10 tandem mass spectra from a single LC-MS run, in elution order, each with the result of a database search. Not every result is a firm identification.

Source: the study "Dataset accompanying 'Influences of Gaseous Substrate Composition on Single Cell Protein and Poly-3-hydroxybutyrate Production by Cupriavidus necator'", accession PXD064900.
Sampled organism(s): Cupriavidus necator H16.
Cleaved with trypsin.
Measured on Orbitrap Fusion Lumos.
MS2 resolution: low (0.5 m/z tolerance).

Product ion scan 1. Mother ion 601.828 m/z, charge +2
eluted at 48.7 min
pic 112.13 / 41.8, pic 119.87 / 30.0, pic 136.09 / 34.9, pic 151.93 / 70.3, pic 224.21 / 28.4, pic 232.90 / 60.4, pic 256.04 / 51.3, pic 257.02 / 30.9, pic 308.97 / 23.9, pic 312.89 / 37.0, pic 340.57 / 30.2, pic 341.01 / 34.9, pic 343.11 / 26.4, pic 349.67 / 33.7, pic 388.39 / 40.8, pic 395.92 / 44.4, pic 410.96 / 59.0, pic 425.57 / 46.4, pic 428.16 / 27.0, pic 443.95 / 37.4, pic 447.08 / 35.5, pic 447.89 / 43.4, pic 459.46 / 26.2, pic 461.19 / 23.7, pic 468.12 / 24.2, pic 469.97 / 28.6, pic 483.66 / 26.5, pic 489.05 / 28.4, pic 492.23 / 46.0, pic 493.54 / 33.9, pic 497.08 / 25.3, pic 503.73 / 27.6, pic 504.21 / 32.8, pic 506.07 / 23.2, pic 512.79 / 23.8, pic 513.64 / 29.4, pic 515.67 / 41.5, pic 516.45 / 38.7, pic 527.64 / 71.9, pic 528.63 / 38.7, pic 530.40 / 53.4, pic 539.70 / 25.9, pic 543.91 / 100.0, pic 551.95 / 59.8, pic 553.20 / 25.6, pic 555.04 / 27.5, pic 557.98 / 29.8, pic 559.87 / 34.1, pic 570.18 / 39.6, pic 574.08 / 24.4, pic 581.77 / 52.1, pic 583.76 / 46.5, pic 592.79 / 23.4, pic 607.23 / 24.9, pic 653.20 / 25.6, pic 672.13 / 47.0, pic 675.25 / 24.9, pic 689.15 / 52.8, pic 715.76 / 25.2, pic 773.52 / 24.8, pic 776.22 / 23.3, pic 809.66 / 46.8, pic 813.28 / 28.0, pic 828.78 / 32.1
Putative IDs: none found

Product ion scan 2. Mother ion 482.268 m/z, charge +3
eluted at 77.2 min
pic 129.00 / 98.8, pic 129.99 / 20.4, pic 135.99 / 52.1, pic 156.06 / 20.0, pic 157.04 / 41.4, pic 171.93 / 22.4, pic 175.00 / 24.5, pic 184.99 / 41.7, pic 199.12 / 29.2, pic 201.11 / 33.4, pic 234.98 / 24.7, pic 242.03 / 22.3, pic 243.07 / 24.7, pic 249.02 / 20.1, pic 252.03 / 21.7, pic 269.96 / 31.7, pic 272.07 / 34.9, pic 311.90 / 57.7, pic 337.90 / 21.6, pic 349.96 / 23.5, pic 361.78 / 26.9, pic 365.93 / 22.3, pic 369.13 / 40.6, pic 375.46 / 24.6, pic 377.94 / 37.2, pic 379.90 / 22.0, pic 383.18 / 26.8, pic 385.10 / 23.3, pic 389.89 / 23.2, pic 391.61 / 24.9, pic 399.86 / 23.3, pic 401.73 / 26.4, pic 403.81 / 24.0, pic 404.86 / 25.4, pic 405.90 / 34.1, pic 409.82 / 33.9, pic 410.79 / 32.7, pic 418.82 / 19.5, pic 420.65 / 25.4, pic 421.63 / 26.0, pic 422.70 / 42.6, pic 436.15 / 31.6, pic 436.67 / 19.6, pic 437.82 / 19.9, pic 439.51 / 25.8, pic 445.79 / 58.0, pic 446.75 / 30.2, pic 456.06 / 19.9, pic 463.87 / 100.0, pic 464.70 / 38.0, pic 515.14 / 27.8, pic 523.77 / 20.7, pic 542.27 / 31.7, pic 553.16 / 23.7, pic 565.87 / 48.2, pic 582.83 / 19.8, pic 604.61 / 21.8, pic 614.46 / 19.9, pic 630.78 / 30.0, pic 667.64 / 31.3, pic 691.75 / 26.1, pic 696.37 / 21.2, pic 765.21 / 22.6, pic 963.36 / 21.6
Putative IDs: {"LAPDRPDAIIINH": "85%"}
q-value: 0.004
Marked peaks:
pic 129.00 / 98.8 ?, pic 129.99 / 20.4 ?, pic 135.99 / 52.1 ?, pic 156.06 / 20.0 y1, pic 157.04 / 41.4 a2, pic 171.93 / 22.4 ?, pic 175.00 / 24.5 ?, pic 184.99 / 41.7 b2, pic 199.12 / 29.2 ?, pic 201.11 / 33.4 ?, pic 234.98 / 24.7 ?, pic 242.03 / 22.3 ?, pic 243.07 / 24.7 ?, pic 249.02 / 20.1 ?, pic 252.03 / 21.7 y2-18, pic 269.96 / 31.7 y2, pic 272.07 / 34.9 ?, pic 311.90 / 57.7 ?, pic 337.90 / 21.6 ?, pic 349.96 / 23.5 ?, pic 361.78 / 26.9 ?, pic 365.93 / 22.3 ?, pic 369.13 / 40.6 ?, pic 375.46 / 24.6 ?, pic 377.94 / 37.2 ?, pic 379.90 / 22.0 ?, pic 383.18 / 26.8 y3 or b7^2, pic 385.10 / 23.3 ?, pic 389.89 / 23.2 ?, pic 391.61 / 24.9 ?, pic 399.86 / 23.3 ?, pic 401.73 / 26.4 ?, pic 403.81 / 24.0 ?, pic 404.86 / 25.4 ?, pic 405.90 / 34.1 ?, pic 409.82 / 33.9 ?, pic 410.79 / 32.7 ?, pic 418.82 / 19.5 b8^2, pic 420.65 / 25.4 ?, pic 421.63 / 26.0 ?, pic 422.70 / 42.6 ?, pic 436.15 / 31.6 ?, pic 436.67 / 19.6 ?, pic 437.82 / 19.9 ?, pic 439.51 / 25.8 ?, pic 445.79 / 58.0 ?, pic 446.75 / 30.2 ?, pic 456.06 / 19.9 ?, pic 463.87 / 100.0 ?, pic 464.70 / 38.0 ?, pic 515.14 / 27.8 ?, pic 523.77 / 20.7 ?, pic 542.27 / 31.7 ?, pic 553.16 / 23.7 b5, pic 565.87 / 48.2 ?, pic 582.83 / 19.8 ?, pic 604.61 / 21.8 ?, pic 614.46 / 19.9 ?, pic 630.78 / 30.0 y11^2, pic 667.64 / 31.3 ?, pic 691.75 / 26.1 ?, pic 696.37 / 21.2 ?, pic 765.21 / 22.6 b7, pic 963.36 / 21.6 ?

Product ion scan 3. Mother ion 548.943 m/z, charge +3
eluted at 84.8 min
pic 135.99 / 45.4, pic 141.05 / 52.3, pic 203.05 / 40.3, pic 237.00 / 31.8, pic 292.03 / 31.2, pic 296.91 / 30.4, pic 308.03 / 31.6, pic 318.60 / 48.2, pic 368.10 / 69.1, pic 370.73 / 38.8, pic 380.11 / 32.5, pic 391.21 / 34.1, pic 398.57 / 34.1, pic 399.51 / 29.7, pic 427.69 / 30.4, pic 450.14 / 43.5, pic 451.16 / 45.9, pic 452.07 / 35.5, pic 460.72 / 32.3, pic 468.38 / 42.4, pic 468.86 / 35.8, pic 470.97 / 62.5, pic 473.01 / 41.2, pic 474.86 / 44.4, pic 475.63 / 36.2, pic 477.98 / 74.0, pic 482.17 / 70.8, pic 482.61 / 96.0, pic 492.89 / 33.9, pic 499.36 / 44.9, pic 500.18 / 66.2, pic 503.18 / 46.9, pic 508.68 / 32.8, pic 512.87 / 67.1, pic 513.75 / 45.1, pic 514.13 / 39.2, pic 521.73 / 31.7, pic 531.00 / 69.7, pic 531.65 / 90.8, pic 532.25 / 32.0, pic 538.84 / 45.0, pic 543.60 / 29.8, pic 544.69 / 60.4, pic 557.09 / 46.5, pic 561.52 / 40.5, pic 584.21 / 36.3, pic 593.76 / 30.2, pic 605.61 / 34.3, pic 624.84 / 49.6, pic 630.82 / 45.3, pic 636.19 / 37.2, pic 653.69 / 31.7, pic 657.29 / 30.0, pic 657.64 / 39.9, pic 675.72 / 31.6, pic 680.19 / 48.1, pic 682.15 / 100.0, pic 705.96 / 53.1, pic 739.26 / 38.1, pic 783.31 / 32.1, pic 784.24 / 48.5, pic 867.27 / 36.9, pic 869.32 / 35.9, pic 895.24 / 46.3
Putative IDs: none found

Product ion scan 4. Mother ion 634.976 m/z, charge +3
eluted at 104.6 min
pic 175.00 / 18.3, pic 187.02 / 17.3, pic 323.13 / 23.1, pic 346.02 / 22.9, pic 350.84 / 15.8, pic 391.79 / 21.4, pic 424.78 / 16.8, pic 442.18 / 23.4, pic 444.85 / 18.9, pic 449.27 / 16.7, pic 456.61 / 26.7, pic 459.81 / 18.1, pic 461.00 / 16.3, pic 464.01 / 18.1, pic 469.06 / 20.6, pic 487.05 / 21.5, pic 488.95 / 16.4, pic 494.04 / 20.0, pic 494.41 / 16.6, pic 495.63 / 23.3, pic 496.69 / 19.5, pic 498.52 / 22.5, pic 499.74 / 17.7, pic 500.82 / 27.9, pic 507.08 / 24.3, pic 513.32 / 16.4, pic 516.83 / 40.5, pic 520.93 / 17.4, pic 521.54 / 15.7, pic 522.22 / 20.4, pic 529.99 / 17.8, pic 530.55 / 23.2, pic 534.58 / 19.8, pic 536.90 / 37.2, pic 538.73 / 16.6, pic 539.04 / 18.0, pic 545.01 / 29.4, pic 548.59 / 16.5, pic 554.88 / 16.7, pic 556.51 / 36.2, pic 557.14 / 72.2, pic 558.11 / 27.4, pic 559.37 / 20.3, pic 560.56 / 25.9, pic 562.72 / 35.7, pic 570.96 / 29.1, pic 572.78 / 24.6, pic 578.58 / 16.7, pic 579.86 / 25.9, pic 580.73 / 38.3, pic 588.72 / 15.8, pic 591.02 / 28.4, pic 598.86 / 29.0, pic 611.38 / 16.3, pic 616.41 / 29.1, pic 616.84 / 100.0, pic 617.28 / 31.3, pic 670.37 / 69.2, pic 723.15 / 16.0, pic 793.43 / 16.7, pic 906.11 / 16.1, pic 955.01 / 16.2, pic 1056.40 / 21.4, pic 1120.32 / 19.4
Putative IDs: {"DVKDVADDDM(+15.99)ILDIGPR": "50%"}
Marked peaks:
pic 175.00 / 18.3 y1, pic 187.02 / 17.3 a2, pic 323.13 / 23.1 ?, pic 346.02 / 22.9 ?, pic 350.84 / 15.8 ?, pic 391.79 / 21.4 ?, pic 424.78 / 16.8 ?, pic 442.18 / 23.4 y4, pic 444.85 / 18.9 ?, pic 449.27 / 16.7 ?, pic 456.61 / 26.7 ?, pic 459.81 / 18.1 ?, pic 461.00 / 16.3 ?, pic 464.01 / 18.1 ?, pic 469.06 / 20.6 ?, pic 487.05 / 21.5 b9^2, pic 488.95 / 16.4 ?, pic 494.04 / 20.0 ?, pic 494.41 / 16.6 ?, pic 495.63 / 23.3 ?, pic 496.69 / 19.5 ?, pic 498.52 / 22.5 ?, pic 499.74 / 17.7 ?, pic 500.82 / 27.9 ?, pic 507.08 / 24.3 ?, pic 513.32 / 16.4 ?, pic 516.83 / 40.5 ?, pic 520.93 / 17.4 ?, pic 521.54 / 15.7 ?, pic 522.22 / 20.4 ?, pic 529.99 / 17.8 ?, pic 530.55 / 23.2 ?, pic 534.58 / 19.8 ?, pic 536.90 / 37.2 ?, pic 538.73 / 16.6 ?, pic 539.04 / 18.0 ?, pic 545.01 / 29.4 ?, pic 548.59 / 16.5 ?, pic 554.88 / 16.7 ?, pic 556.51 / 36.2 ?, pic 557.14 / 72.2 y5 or b5, pic 558.11 / 27.4 ?, pic 559.37 / 20.3 ?, pic 560.56 / 25.9 b10^2, pic 562.72 / 35.7 ?, pic 570.96 / 29.1 ?, pic 572.78 / 24.6 ?, pic 578.58 / 16.7 ?, pic 579.86 / 25.9 ?, pic 580.73 / 38.3 y10^2, pic 588.72 / 15.8 ?, pic 591.02 / 28.4 ?, pic 598.86 / 29.0 ?, pic 611.38 / 16.3 ?, pic 616.41 / 29.1 ?, pic 616.84 / 100.0 b11^2, pic 617.28 / 31.3 ?, pic 670.37 / 69.2 y6, pic 723.15 / 16.0 y13^2, pic 793.43 / 16.7 ?, pic 906.11 / 16.1 ?, pic 955.01 / 16.2 ?, pic 1056.40 / 21.4 ?, pic 1120.32 / 19.4 b10

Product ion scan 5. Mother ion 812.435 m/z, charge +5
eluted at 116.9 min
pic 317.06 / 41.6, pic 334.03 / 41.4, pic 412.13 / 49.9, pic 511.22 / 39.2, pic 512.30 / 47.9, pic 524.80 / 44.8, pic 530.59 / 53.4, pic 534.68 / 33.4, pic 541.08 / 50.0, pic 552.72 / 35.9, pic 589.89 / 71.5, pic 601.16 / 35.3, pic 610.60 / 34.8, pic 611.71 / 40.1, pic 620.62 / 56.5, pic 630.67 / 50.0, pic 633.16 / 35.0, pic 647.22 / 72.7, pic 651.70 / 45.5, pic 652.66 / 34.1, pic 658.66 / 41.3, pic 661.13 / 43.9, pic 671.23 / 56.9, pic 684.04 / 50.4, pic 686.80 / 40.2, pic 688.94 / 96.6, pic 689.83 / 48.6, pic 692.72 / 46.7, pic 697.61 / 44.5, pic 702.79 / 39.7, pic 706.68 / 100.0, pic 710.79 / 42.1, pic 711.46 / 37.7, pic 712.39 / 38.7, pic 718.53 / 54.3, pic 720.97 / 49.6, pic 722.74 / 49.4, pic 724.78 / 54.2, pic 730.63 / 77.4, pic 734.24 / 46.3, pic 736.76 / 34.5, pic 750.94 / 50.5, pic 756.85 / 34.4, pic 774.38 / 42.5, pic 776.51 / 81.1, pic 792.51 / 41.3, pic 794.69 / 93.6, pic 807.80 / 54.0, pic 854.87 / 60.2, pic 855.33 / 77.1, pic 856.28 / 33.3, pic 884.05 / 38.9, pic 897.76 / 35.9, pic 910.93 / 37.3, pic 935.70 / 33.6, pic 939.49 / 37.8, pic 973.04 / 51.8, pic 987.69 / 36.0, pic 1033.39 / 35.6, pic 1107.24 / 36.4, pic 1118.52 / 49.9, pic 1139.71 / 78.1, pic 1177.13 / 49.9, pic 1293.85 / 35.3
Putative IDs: no reliable match

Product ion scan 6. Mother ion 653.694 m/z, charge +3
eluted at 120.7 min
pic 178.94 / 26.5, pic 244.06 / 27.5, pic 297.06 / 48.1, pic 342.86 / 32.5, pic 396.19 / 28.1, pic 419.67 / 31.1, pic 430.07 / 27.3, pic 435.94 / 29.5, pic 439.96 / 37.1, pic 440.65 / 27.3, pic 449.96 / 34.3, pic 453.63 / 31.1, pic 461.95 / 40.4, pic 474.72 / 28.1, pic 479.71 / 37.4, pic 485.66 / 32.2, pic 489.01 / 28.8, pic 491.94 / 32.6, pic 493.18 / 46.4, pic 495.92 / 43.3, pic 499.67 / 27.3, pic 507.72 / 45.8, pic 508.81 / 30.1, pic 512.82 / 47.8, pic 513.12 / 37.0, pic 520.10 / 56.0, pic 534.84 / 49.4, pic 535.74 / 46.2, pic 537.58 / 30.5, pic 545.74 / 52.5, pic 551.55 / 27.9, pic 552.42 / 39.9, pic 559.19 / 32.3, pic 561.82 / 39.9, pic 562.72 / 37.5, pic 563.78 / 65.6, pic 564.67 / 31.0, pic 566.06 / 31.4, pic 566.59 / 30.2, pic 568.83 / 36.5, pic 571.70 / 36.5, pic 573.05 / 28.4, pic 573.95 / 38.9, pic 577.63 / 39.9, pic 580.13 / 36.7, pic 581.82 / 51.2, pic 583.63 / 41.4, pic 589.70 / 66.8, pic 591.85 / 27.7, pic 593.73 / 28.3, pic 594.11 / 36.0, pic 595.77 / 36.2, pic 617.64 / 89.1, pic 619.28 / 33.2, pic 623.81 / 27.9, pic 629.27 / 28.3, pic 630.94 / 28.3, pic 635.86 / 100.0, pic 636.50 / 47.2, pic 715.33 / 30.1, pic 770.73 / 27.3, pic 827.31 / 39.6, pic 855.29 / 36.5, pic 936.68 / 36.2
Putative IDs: none found

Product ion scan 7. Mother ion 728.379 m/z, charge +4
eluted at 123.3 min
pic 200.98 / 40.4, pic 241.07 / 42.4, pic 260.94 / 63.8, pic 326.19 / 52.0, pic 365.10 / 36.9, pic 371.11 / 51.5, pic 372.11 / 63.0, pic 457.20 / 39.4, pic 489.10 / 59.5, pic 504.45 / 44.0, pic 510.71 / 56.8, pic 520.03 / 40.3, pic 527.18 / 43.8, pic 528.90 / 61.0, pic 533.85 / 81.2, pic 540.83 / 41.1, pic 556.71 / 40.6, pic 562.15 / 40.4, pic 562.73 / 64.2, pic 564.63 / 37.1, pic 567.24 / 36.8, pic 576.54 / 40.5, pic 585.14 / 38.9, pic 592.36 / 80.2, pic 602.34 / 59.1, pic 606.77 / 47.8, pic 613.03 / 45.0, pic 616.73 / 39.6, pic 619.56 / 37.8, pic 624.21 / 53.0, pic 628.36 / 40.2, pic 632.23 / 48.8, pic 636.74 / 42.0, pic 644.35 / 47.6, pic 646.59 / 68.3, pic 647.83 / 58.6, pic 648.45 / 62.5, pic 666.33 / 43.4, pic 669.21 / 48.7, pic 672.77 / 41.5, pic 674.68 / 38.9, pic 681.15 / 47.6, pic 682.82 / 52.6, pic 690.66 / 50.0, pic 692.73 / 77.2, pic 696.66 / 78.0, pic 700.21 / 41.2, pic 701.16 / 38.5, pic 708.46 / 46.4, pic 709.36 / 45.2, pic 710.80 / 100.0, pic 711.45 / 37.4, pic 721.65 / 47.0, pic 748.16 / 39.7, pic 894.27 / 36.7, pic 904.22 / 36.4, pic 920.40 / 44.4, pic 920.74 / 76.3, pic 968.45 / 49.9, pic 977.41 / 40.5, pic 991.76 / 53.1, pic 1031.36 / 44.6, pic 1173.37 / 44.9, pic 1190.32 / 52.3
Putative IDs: no peptide assigned

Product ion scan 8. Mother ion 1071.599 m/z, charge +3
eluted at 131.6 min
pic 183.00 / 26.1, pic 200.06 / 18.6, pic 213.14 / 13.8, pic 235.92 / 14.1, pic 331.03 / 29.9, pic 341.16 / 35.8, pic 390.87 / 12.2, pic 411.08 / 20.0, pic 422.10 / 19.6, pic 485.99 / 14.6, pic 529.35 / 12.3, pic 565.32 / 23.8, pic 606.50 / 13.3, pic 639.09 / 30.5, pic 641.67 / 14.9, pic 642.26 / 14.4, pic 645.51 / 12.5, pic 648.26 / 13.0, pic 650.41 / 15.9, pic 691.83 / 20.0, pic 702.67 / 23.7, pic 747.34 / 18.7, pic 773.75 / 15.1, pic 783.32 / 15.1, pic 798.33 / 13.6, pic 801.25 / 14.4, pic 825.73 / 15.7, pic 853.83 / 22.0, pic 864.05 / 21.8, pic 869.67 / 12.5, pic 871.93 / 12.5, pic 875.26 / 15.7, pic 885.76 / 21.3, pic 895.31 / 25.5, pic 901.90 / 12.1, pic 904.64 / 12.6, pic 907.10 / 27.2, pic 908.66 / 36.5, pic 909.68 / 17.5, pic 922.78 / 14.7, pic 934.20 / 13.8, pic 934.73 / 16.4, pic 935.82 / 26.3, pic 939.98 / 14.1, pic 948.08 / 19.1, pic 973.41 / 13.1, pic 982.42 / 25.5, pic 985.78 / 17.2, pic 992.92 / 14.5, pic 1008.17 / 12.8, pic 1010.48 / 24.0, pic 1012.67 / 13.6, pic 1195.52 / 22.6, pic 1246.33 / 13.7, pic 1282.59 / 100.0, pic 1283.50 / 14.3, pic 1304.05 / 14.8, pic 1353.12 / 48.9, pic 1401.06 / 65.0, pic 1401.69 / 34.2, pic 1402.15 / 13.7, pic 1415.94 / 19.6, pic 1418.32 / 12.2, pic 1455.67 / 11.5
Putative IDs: {"LVQAPLSESLGVPVVVENVPGAGGNIAADKLAK": "75%"}
Marked peaks:
pic 183.00 / 26.1 ?, pic 200.06 / 18.6 y2-18, pic 213.14 / 13.8 b2, pic 235.92 / 14.1 ?, pic 331.03 / 29.9 y3, pic 341.16 / 35.8 b3, pic 390.87 / 12.2 ?, pic 411.08 / 20.0 ?, pic 422.10 / 19.6 ?, pic 485.99 / 14.6 ?, pic 529.35 / 12.3 y11^2, pic 565.32 / 23.8 ?, pic 606.50 / 13.3 ?, pic 639.09 / 30.5 ?, pic 641.67 / 14.9 y20^3 or y14^2, pic 642.26 / 14.4 ?, pic 645.51 / 12.5 y6, pic 648.26 / 13.0 ?, pic 650.41 / 15.9 ?, pic 691.83 / 20.0 ?, pic 702.67 / 23.7 ?, pic 747.34 / 18.7 ?, pic 773.75 / 15.1 ?, pic 783.32 / 15.1 ?, pic 798.33 / 13.6 ?, pic 801.25 / 14.4 ?, pic 825.73 / 15.7 ?, pic 853.83 / 22.0 ?, pic 864.05 / 21.8 ?, pic 869.67 / 12.5 ?, pic 871.93 / 12.5 ?, pic 875.26 / 15.7 ?, pic 885.76 / 21.3 ?, pic 895.31 / 25.5 ?, pic 901.90 / 12.1 ?, pic 904.64 / 12.6 ?, pic 907.10 / 27.2 ?, pic 908.66 / 36.5 ?, pic 909.68 / 17.5 ?, pic 922.78 / 14.7 ?, pic 934.20 / 13.8 ?, pic 934.73 / 16.4 y29^3, pic 935.82 / 26.3 ?, pic 939.98 / 14.1 ?, pic 948.08 / 19.1 ?, pic 973.41 / 13.1 ?, pic 982.42 / 25.5 y10-18, pic 985.78 / 17.2 ?, pic 992.92 / 14.5 ?, pic 1008.17 / 12.8 ?, pic 1010.48 / 24.0 y21^2 or a10, pic 1012.67 / 13.6 ?, pic 1195.52 / 22.6 ?, pic 1246.33 / 13.7 ?, pic 1282.59 / 100.0 y14, pic 1283.50 / 14.3 y14 iso1, pic 1304.05 / 14.8 ?, pic 1353.12 / 48.9 y28^2, pic 1401.06 / 65.0 y29^2, pic 1401.69 / 34.2 ?, pic 1402.15 / 13.7 ?, pic 1415.94 / 19.6 ?, pic 1418.32 / 12.2 ?, pic 1455.67 / 11.5 ?

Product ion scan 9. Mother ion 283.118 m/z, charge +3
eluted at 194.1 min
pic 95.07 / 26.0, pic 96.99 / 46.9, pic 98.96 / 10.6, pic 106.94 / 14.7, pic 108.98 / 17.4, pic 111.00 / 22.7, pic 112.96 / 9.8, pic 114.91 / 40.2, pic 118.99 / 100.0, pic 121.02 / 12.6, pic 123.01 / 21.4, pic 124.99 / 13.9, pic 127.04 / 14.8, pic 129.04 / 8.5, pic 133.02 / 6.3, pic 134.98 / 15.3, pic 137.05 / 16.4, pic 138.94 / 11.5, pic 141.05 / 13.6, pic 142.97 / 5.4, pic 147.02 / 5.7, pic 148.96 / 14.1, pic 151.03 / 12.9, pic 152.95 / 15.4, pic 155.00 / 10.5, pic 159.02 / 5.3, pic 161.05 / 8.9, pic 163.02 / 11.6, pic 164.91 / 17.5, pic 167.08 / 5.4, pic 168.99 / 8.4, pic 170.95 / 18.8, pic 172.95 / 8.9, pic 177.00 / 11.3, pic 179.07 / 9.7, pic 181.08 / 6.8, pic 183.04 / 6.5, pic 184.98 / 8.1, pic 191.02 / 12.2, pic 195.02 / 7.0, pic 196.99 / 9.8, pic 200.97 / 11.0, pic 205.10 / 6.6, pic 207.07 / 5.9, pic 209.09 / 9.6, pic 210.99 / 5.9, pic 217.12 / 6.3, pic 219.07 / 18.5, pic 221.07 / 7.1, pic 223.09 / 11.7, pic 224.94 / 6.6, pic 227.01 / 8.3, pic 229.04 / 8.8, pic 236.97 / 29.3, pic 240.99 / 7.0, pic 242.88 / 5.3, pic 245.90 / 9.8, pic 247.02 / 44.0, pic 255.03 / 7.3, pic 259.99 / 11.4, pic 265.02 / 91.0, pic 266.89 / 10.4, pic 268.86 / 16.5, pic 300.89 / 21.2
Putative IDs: no confident match

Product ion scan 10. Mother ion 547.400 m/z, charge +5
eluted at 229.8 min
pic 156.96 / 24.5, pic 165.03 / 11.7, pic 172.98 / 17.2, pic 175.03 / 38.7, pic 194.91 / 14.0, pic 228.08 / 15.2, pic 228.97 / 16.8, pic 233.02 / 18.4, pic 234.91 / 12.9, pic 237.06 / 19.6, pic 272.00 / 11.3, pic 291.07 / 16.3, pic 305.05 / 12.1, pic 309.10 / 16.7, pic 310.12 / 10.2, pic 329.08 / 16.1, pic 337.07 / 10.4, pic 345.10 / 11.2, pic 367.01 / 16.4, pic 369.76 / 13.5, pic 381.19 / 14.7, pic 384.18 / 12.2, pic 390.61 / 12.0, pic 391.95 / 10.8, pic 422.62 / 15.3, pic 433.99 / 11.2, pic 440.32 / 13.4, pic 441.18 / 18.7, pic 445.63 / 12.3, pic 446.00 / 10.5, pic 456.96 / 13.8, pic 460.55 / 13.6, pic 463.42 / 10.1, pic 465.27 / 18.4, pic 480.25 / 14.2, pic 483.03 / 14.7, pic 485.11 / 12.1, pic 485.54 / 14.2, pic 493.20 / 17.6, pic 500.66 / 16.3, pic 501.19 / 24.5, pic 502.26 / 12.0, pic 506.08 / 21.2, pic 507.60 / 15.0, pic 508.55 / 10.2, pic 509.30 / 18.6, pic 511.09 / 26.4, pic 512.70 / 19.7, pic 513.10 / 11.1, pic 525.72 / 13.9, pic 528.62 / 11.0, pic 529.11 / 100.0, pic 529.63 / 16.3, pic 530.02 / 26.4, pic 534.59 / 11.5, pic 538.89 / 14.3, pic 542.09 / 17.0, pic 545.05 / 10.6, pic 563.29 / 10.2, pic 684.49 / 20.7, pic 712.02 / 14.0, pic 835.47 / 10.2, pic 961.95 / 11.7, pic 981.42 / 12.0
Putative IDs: unidentified